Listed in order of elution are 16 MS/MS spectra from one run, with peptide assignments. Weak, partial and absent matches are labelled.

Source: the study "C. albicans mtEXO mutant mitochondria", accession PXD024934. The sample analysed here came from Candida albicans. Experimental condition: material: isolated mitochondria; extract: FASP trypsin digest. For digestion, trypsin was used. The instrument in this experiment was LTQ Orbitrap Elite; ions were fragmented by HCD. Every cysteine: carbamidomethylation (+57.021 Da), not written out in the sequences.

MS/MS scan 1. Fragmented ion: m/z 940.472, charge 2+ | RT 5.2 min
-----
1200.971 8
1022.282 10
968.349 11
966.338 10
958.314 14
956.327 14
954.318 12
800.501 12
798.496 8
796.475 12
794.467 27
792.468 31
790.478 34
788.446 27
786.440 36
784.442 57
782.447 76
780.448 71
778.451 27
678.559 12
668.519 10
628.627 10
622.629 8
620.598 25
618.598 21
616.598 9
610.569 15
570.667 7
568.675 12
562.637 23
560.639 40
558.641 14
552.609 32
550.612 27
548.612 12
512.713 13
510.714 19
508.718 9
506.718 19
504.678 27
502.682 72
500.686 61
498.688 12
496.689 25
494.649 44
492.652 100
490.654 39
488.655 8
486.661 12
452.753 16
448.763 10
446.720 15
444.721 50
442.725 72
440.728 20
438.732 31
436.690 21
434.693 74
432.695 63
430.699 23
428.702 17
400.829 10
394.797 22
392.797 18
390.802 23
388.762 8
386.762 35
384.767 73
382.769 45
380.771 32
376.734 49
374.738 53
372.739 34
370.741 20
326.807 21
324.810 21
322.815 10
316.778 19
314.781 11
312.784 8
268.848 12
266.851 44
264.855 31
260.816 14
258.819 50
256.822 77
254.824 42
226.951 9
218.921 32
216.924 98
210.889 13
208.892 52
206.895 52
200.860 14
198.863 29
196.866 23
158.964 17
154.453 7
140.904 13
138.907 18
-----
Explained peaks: nothing assigned
Possible peptides: unknown

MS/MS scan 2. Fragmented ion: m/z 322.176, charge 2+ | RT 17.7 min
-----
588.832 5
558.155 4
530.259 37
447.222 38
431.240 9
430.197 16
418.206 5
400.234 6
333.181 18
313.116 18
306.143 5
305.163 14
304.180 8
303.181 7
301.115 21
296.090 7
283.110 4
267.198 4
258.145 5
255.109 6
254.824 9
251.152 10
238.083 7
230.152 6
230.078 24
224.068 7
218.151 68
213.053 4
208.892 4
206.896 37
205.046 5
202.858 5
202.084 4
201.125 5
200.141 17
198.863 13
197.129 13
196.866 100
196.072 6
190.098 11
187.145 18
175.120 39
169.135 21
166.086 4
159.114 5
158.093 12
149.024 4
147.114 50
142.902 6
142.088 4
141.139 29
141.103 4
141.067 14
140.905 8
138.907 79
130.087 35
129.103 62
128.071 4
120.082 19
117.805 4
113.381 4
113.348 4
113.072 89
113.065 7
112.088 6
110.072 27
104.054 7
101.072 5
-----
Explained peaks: nothing assigned
Possible peptides: unidentified

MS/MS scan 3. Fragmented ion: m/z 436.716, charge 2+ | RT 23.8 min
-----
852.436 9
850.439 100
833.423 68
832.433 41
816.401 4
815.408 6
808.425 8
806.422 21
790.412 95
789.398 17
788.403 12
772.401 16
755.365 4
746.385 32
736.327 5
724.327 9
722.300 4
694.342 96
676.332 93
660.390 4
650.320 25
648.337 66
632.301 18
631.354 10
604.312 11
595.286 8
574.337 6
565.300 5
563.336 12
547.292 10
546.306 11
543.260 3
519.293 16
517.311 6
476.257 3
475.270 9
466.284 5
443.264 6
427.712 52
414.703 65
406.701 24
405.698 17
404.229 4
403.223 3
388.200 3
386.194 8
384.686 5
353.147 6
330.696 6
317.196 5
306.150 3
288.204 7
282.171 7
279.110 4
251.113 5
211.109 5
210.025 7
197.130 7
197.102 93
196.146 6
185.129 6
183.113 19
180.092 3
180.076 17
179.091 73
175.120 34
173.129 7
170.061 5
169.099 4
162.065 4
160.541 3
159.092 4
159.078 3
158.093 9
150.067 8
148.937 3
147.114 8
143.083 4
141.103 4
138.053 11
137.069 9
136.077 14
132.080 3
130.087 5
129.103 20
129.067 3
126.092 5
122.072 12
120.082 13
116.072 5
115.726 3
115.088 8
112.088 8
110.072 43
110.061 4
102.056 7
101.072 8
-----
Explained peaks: nothing assigned
Possible peptides: unknown

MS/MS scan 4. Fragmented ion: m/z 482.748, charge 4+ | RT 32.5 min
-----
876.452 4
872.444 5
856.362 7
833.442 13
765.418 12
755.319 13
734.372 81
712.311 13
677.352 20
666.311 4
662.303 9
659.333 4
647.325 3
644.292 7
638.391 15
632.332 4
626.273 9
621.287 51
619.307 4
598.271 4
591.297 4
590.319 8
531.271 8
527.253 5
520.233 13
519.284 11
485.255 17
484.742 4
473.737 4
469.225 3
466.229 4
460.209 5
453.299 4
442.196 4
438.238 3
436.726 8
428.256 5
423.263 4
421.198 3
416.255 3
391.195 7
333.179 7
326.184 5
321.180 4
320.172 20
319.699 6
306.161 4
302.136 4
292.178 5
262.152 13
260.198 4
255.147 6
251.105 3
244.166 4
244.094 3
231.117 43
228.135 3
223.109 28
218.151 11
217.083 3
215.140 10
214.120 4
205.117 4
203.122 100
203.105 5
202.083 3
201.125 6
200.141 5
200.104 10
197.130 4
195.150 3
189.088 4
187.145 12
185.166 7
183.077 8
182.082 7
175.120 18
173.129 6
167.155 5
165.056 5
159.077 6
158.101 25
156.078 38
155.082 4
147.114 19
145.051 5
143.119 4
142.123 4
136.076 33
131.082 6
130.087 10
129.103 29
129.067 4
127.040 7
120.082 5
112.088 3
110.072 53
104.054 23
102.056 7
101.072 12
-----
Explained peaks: nothing assigned
Possible peptides: unassigned

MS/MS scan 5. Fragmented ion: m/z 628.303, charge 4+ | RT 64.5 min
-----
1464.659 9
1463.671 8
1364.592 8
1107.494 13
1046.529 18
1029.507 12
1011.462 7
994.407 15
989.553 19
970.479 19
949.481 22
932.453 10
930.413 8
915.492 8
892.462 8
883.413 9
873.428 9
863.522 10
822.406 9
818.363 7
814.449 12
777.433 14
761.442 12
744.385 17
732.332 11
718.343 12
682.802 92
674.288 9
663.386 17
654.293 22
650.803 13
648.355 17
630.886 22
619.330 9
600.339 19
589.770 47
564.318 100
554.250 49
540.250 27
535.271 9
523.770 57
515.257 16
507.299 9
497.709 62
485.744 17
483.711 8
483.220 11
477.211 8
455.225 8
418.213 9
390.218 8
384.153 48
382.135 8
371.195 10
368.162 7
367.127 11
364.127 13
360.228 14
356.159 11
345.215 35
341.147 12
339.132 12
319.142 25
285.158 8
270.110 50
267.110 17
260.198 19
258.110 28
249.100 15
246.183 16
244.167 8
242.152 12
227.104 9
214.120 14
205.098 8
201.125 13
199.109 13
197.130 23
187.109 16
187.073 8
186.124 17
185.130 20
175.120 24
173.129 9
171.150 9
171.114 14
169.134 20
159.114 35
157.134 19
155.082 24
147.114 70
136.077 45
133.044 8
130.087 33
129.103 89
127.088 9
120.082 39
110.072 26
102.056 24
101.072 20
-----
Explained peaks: nothing assigned
Possible peptides: unknown

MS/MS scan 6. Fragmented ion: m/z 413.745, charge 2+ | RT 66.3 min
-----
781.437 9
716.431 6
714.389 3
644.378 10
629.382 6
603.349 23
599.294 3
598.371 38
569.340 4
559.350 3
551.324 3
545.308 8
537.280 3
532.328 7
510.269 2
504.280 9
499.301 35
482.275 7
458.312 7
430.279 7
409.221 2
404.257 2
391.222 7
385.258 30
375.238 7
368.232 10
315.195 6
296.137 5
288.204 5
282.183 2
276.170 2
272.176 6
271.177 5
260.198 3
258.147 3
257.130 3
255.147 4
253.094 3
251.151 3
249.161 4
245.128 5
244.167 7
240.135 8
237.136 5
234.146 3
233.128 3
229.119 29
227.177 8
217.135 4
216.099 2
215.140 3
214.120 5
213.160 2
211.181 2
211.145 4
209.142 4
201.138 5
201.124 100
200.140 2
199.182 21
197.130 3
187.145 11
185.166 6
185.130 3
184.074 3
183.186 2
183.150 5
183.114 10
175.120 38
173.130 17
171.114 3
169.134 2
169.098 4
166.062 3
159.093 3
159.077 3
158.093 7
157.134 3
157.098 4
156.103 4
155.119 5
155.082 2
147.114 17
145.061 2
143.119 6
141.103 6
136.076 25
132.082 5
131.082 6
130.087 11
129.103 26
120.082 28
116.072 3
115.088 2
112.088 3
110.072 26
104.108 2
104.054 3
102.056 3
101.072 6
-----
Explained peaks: 175.120 y1 +R, 288.204 y2 +L, 385.258 y3 +P, 499.301 y4 +N, 598.371 y5 +V, 229.119 b2 +DL, 158.093 y1-17, 271.177 y2-17, 368.232 y3-17, 482.275 y4-17, 201.124 a2, 112.088 imm R-17
Possible peptides: {"DLVNPLR": "90%"}
Modified residues: none | Formula: C36H63N11O11 | Calculated monoisotopic mass: 825.4709 Da | Explained intensity: 36% | Protein match: Spermine synthase (CAALFM_C113330CA, Q5AL17) | Residues: 303-309 | Order not fixed by the main ion series: D1-L2
Probably co-isolated: VGSLVHVDAALR, 3+, precursor 412.91. Ions: 157.098 b2, 430.279 y4, 545.308 y5, 644.378 y6, 781.437 y7

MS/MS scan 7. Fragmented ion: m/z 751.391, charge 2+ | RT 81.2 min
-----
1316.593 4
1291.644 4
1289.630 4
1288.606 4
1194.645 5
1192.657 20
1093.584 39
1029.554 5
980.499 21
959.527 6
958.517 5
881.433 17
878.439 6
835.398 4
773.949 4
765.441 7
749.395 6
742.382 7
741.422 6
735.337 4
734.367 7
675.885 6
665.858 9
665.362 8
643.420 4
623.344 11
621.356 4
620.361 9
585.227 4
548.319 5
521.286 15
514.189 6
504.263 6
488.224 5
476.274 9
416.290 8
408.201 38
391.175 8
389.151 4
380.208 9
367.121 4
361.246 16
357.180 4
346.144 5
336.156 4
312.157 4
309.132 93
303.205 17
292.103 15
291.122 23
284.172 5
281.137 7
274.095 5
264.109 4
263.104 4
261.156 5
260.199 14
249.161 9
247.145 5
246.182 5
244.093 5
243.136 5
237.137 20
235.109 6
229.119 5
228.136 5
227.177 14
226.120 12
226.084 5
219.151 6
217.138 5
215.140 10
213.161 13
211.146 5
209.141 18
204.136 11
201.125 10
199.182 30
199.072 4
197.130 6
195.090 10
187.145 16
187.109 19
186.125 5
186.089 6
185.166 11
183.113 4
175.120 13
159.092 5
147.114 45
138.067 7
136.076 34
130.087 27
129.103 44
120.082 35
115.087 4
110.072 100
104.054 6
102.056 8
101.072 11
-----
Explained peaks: nothing assigned
Possible peptides: no peptide assigned

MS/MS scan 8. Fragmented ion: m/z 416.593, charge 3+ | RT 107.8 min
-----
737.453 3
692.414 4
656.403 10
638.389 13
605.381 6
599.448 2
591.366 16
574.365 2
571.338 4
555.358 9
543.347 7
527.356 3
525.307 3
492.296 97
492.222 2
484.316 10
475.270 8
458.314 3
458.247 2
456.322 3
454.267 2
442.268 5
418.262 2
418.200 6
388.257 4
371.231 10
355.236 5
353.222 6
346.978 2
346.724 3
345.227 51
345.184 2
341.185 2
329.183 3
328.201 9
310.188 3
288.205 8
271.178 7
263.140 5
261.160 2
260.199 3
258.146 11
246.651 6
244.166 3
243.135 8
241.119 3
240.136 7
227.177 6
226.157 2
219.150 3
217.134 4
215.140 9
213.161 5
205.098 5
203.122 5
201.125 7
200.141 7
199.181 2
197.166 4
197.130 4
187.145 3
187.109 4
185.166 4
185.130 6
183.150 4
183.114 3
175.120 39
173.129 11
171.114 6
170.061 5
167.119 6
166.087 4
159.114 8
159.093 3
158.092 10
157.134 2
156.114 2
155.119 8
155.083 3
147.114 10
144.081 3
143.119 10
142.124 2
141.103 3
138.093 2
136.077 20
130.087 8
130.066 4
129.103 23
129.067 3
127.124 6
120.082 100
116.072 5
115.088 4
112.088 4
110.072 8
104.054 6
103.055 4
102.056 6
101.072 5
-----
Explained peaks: nothing assigned
Possible peptides: none found

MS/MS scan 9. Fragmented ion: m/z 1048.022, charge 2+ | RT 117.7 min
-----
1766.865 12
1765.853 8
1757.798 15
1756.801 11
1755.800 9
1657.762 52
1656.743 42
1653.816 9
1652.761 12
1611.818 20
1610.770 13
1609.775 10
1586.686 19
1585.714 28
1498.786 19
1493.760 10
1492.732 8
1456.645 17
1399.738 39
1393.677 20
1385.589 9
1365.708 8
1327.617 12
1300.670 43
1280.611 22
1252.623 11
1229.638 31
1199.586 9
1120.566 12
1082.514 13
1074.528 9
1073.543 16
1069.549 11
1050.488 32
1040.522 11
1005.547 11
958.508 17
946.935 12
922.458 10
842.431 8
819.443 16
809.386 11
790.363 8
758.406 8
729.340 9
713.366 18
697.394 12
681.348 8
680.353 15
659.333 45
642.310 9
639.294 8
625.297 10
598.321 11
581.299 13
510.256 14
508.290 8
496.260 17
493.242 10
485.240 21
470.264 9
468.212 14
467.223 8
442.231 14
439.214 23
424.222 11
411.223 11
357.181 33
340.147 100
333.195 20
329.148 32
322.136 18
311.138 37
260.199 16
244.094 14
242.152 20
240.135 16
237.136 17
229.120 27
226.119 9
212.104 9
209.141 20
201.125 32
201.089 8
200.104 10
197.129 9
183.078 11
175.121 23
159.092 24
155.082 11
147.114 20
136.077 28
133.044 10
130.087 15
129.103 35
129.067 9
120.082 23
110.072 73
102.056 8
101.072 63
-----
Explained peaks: nothing assigned
Possible peptides: no reliable match
Seems to contain ions of: AMHVAEEEEFLEETFRQ, 2+, precursor 1047.98. Ions: 439.214 b4, 639.294 b6, 922.458 y7, 1327.617 y10, 1656.743 y13, 1755.800 y14

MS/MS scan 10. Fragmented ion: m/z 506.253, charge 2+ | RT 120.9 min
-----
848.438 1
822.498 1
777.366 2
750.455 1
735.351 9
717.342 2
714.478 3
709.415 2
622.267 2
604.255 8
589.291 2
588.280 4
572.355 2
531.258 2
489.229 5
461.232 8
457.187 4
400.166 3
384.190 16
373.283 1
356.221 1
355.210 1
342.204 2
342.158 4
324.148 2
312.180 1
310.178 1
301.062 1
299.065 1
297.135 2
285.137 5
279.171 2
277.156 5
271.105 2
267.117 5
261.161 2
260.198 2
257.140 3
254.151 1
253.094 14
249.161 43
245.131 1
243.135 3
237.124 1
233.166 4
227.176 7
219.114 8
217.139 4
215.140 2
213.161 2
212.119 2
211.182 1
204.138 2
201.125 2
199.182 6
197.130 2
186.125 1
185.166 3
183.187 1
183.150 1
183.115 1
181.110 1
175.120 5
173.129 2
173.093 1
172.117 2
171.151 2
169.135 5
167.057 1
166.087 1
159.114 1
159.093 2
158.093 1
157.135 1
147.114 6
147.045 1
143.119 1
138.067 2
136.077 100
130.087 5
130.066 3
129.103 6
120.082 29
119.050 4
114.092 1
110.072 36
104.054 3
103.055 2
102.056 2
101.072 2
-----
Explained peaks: 384.190 y3 +HDL, 531.258 y4 +F, 588.280 y5 +G, 735.351 y6 +F, 848.438 y7 +I, 277.156 b2 +YI, 114.092 y1-18, 717.342 y6-18, 249.161 a2, 233.166 int. IF-28, 253.094 int. HD, 257.140 int. FH-28, 261.161 int. IF, 285.137 int. FH, 342.158 int. GFH, 400.166 int. FHD, 457.187 int. GFHD, 489.229 int. FGFH, 110.072 imm H, 120.082 imm F, 136.077 imm Y
Possible peptides: {"YIFGFHDL": "70%", "other": "30%"}

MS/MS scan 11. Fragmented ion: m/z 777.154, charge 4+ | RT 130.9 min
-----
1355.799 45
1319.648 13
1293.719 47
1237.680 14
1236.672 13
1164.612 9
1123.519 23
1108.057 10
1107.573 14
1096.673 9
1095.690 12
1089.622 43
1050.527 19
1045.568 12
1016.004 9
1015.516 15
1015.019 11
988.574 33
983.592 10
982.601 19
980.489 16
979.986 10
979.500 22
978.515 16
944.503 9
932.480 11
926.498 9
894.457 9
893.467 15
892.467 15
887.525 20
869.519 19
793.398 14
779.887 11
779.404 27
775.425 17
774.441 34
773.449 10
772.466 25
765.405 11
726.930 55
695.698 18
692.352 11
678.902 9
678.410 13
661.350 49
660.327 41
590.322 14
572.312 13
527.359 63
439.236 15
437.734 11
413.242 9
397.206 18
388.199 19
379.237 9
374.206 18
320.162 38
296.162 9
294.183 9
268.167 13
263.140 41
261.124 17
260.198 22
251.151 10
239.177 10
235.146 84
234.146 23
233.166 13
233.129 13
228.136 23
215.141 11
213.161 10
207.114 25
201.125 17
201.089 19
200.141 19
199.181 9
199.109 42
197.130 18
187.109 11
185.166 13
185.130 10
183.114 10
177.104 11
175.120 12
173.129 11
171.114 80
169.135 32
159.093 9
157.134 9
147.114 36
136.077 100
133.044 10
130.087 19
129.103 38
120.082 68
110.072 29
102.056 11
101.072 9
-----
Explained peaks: nothing assigned
Possible peptides: none found

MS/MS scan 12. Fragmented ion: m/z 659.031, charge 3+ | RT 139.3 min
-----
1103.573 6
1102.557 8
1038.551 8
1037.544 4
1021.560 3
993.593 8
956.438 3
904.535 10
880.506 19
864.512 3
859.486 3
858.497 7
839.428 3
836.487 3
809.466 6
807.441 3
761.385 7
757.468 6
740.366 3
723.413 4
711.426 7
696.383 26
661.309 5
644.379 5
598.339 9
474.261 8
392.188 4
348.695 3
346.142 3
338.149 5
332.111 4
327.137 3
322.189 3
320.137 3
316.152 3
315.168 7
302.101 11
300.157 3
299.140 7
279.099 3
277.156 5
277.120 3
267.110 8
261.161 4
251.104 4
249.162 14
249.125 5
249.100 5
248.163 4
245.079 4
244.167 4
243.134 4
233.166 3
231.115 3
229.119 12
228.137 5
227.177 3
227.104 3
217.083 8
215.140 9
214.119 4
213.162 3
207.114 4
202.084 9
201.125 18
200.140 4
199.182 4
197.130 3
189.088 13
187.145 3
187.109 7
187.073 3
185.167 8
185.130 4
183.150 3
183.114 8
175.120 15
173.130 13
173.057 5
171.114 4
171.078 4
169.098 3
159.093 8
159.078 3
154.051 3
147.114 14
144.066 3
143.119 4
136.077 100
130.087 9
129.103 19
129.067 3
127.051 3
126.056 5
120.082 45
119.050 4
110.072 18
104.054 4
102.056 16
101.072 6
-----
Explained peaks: 175.120 y1 +R, 696.383 y6, 348.695 y6^2+, 809.466 y7 +L, 880.506 y8 +A, 993.593 y9 +I, 229.119 b2 +LD, 392.188 b3 +Y, 201.125 a2, 315.168 int. LSN, 110.072 imm H, 136.077 imm Y
Possible peptides: {"LDYYLSNLIALPSHISR": "85%", "other": "15%"}
Modified residues: none | Formula: C91H143N23O26 | Calculated monoisotopic mass: 1974.0575 Da | Explained intensity: 31% | Protein match: Phosphatidylinositol-3-phosphate-binding protein (BEM1, A0A1D8PLB6) | Residues: 379-395 | Order not fixed by the main ion series: L1-D2, Y4-L8, P12-S16
Probably co-isolated: SEDEFLYLFR, 2+, precursor 659.82. Ions: 217.083 b2, 322.189 y2, 332.111 b3, 598.339 y4, 711.426 y5, 858.497 y6, 1102.557 y8

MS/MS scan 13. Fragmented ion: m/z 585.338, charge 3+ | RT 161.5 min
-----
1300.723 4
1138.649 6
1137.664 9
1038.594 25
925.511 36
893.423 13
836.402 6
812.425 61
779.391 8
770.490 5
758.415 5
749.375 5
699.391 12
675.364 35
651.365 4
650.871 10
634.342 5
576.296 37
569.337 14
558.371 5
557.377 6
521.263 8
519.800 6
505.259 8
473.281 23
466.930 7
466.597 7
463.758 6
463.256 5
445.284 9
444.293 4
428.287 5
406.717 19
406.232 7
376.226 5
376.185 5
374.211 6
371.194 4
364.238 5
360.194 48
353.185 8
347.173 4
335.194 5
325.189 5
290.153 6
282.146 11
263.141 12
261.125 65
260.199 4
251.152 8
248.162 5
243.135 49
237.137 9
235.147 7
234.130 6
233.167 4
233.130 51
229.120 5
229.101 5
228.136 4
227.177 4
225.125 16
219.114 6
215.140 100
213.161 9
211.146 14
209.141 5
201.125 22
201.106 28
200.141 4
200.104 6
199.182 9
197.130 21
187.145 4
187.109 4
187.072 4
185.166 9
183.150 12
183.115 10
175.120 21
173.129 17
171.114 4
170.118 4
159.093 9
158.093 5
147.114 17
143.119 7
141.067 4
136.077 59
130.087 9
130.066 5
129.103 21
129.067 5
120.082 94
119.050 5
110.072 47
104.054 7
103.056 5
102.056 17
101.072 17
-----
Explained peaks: nothing assigned
Possible peptides: none found

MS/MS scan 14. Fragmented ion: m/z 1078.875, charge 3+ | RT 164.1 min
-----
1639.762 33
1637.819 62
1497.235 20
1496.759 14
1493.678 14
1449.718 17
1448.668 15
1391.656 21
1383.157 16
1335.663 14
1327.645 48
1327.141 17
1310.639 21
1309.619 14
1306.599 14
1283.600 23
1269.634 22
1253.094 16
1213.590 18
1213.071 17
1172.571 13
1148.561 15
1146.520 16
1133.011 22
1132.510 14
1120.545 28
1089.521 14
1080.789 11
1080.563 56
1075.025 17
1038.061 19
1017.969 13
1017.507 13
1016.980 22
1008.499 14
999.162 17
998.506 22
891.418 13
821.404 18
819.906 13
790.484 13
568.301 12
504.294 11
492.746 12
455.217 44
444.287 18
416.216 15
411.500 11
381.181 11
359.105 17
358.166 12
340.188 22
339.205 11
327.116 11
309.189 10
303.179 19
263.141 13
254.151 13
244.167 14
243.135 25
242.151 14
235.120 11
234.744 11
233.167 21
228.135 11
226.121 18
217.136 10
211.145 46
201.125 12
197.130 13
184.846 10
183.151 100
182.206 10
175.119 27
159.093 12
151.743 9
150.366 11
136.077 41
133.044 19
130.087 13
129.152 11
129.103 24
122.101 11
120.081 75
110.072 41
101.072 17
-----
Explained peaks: nothing assigned
Possible peptides: none found

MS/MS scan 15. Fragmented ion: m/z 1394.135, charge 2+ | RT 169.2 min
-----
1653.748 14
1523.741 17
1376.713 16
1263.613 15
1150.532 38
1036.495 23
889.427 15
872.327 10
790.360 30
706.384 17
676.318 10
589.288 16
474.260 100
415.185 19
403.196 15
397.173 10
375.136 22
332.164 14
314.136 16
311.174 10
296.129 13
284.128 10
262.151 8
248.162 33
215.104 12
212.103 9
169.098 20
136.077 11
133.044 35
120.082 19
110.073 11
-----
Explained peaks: 248.162 y2 +TK, 474.260 y4 +PE, 589.288 y5 +D, 676.318 y6 +S, 790.360 y7 +N, 889.427 y8 +V, 1036.495 y9 +F, 1150.532 y10 +N, 1263.613 y11 +L, 1376.713 y12 +L, 215.104 b2 +DV, 375.136 b3 +C, 314.136 int. PSE, 415.185 int. PSET, 120.082 imm F, 133.044 imm C(cam)
Possible peptides: {"DVCPSETTMNEFLLNFVNSDPETK": "99%"}
Modified residues: only the fixed ones | Formula: C119H183N29O44S2 | Calculated monoisotopic mass: 2786.2415 Da | Explained intensity: 69% | Protein match: ATPase expression protein 1 (AEP1, A0A1D8PPI1) | Residues: 296-319 | Order not fixed by the main ion series: D1-V2, P4-F12, P21-E22, T23-K24

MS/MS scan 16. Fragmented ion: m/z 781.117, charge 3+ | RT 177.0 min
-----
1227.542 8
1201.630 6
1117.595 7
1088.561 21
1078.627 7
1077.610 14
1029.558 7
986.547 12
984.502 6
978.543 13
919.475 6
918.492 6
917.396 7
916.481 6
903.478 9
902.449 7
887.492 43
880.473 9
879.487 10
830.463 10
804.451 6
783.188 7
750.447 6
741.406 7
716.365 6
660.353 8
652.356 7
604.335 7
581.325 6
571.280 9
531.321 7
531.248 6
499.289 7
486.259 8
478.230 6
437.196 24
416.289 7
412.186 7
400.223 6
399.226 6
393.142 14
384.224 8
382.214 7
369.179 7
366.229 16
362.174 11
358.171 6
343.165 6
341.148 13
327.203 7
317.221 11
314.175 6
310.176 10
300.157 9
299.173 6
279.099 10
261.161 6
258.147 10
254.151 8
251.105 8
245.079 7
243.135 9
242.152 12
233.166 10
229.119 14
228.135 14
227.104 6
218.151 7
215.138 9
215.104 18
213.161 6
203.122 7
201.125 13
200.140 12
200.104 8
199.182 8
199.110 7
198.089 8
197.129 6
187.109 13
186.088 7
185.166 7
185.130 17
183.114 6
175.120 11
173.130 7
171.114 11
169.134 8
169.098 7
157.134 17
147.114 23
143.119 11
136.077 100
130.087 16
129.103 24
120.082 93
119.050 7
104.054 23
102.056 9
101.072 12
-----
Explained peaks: nothing assigned
Possible peptides: unidentified
Seems to contain ions of: YDNLPENAFYMVGGIEDVVAK, 3+, precursor 782.05. Ions: 147.114 y1, 218.151 y2, 279.099 b2, 317.221 y3, 393.142 b3, 416.289 y4, 660.353 y6, 830.463 y8, 917.396 b8, 986.547 y10, 1117.595 y11